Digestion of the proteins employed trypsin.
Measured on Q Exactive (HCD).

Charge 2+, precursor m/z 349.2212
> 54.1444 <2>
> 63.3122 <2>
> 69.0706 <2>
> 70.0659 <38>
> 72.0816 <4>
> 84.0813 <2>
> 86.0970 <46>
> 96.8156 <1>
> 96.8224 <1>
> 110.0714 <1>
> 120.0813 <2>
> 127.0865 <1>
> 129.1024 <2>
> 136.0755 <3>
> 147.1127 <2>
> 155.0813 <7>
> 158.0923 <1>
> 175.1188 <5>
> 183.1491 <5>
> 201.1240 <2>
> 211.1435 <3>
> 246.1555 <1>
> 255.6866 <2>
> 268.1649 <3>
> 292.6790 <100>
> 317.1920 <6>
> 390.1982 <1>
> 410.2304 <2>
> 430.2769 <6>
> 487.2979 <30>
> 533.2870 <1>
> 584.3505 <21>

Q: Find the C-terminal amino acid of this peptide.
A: Arginine, i.e. R.

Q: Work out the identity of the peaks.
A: imm P 70.0659; imm L/I 86.0970; PG-CO internal 127.0865; PG internal 155.0813; y1-NH3 158.0923; y1 175.1188; a2 183.1491; b2 211.1435; y2 246.1555; b3 268.1649; y6²⁺ 292.6790; y3 317.1920; y4 430.2769; y5 487.2979; y6 584.3505

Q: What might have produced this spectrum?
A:
#1 IPGLAAR 99%

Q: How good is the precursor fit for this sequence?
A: The expected m/z is 349.2214, making the error -0.6 ppm.